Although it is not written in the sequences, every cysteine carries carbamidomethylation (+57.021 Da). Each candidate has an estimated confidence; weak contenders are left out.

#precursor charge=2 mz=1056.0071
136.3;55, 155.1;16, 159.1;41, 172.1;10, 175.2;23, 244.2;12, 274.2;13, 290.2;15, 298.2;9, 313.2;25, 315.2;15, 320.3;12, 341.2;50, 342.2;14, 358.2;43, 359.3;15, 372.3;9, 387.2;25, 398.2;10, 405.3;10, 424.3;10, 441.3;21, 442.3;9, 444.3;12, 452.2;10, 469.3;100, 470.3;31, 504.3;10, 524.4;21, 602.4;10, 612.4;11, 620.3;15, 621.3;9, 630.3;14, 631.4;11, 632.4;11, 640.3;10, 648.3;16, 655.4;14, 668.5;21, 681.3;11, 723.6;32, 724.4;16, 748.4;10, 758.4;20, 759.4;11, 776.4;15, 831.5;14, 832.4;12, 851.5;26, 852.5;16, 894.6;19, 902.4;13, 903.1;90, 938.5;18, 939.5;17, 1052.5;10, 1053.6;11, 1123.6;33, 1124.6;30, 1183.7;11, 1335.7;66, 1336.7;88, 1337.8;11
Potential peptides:
- GSYPGWQPDANSPVMHLVR (very high)
Modifications: none; Theoretical neutral mass: 2110.0054 Da; Bond coverage: 12 of 18; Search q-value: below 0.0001; Observed mass: 2110.000 Da
Ions assigned: imm(Y) at 136.3; imm(W) at 159.1; y1 at 175.2; y2 at 274.2; b3-H2O at 290.2; b4-H2O or y3 at 387.2; b4 at 405.3; b5-H2O at 444.3; y4 at 524.4; a6 at 620.3; b6-H2O at 630.3; b6 at 648.3; y5 at 655.4; y12^2+ at 668.5; y13-H2O^2+ at 723.6; a7 at 748.4; b7-H2O at 758.4; b7 at 776.4; y7 at 851.5; y7 iso1 at 852.5; y16^2+ at 902.4; y8 at 938.5; y9 at 1052.5; y10 at 1123.6; y10 iso1 at 1124.6; y12 at 1335.7

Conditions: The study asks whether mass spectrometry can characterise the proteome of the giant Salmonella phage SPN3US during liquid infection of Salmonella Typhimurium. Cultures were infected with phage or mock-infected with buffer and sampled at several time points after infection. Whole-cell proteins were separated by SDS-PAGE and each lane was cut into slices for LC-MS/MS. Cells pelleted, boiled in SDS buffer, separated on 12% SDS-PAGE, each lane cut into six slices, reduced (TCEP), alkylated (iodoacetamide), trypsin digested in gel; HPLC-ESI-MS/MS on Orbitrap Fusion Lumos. Experimental condition: organism: Salmonella enterica serovar Typhimurium; material: cells; medium: M9CA medium with glucose. Digestion: trypsin. Note that the instrument was Orbitrap Fusion Lumos. The fragment scans are low resolution (about ±0.5 m/z).